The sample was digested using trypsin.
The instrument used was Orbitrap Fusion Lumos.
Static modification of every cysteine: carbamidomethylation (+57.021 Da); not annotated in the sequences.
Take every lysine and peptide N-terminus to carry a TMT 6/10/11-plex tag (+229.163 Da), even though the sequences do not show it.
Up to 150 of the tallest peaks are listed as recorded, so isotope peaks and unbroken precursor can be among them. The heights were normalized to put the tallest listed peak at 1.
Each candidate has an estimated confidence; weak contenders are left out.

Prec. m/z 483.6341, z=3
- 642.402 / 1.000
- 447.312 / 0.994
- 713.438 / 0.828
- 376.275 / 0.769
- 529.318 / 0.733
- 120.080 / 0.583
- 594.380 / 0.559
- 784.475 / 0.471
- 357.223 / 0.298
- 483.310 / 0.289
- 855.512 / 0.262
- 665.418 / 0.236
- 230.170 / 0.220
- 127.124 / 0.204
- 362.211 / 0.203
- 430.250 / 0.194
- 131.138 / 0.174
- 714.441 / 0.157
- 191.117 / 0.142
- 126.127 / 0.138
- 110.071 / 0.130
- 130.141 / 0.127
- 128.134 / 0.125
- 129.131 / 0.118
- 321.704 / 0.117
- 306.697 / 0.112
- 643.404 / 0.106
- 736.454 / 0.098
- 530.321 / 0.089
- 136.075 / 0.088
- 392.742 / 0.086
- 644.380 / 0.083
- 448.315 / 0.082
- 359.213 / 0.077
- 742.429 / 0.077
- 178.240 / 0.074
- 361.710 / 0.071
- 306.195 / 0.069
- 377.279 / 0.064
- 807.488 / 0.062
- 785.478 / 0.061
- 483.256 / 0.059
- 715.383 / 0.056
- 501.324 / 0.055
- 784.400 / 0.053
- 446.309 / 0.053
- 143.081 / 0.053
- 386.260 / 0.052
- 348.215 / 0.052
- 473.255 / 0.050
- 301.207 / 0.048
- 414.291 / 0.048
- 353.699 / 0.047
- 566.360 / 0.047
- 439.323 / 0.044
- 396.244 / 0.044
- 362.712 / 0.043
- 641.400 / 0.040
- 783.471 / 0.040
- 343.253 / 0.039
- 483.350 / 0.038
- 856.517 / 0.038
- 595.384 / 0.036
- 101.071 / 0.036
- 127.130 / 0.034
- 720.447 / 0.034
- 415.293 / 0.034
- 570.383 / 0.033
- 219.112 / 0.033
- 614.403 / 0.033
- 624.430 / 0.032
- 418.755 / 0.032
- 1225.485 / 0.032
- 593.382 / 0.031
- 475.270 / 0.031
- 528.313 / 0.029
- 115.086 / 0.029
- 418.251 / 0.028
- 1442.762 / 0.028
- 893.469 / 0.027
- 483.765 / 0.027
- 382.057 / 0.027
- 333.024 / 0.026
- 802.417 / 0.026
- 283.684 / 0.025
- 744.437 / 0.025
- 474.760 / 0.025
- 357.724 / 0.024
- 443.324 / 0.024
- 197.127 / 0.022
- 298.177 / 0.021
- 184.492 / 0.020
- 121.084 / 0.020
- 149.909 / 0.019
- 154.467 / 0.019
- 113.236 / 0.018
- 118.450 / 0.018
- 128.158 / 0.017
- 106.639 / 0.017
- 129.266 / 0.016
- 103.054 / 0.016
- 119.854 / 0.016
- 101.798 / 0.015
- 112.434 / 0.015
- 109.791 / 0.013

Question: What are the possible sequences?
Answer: EAVIAAAFAK
Conf.: 99%

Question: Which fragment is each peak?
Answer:
115.086	AA-28 internal
120.080	imm. F
121.084	imm. F isotope
126.127	reporter ion
127.124	reporter ion
127.130	reporter ion
128.134	reporter ion
129.131	reporter ion
130.141	reporter ion
131.138	reporter ion
143.081	AA internal
191.117	AF-28 internal
219.112	AF internal
230.170	tag ion
359.213	b1
376.275	y1
377.279	y1 isotope
430.250	b2
447.312	y2
448.315	y2 isotope
501.324	a3
529.318	b3
530.321	b3 isotope
594.380	y3
595.384	y3 isotope
614.403	a4
642.402	b4
643.404	b4 isotope
665.418	y4
713.438	b5
714.441	b5 isotope
736.454	y5
784.475	b6
785.478	b6 isotope
807.488	y6
855.512	b7
856.517	b7 isotope

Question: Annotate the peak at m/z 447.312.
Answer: Peak at m/z 447.312, assigned y2: the last 2 residues (AK), charge 1+.

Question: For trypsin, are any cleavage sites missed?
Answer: No missed sites.

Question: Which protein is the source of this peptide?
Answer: EF-hand domain-containing protein (CAPS, A0ABI7ZWB9), residues 144 to 153.

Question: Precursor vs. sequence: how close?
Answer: The calculated m/z comes out at 483.6341, for an error of 0.0 ppm.